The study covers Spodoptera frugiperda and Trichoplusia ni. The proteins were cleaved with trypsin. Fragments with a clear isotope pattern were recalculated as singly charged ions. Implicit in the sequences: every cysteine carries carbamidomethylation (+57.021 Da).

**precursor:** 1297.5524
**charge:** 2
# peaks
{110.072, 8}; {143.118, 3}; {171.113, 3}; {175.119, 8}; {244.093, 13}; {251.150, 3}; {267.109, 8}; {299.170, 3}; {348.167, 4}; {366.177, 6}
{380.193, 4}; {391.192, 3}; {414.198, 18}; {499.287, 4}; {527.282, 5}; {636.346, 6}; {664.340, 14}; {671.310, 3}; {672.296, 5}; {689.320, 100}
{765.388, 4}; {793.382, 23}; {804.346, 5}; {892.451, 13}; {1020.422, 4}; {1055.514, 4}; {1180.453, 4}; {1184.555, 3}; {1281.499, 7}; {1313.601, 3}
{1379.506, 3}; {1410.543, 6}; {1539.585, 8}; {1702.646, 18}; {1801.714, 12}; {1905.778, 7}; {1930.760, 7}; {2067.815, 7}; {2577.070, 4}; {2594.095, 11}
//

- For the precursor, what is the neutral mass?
  Neutral mass = 2 × (m/z − 1.00728) = 2593.090 Da.

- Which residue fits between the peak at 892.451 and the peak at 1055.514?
  The residue matching the gap of 163.063 is tyrosine (Y), residue mass 163.063.

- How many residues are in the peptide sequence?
  It contains 22 residues.

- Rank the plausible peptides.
  AVQDIHEVYEETCSEDPSNSER
Posterior probability: 99%
Other candidates: none in contention

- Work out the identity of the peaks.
  110.07 imm(H) | 143.12 a2+ | 171.11 b2+ | 175.12 y1+ | 244.09 internal QD | 251.15 internal IH | 267.11 internal HE | 299.17 b3+ | 366.18 internal DIH | 380.19 internal IHE | 391.19 y3+ | 414.20 b4+ | 499.29 a5+ | 527.28 b5+ | 636.35 a6+ | 664.34 b6+ | 671.31 y6-H2O+ | 672.30 y6-NH3+ | 689.32 y6+ | 765.39 a7+ | 793.38 b7+ | 804.35 y7+ | 892.45 b8+ | 1020.42 y9+ | 1055.51 b9+ | 1180.45 y10+ | 1184.56 b10+ | 1281.50 y11+ | 1313.60 b11+ | 1410.54 y12+ | 1539.59 y13+ | 1702.65 y14+ | 1801.71 y15+ | 1905.78 b16+ | 1930.76 y16+ | 2067.82 y17+ | 2594.10 precursor+

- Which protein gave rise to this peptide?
  SFRICE_011093 (SFRICE_011093, A0A2H1VJY6, Spodoptera frugiperda), residues 249 to 270 (shared; other genes: 1).

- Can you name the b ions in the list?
  b2, b3, b4, b5, b6, b7, b8, b9, b10, b11 and b16.

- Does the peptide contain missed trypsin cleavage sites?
  There are none.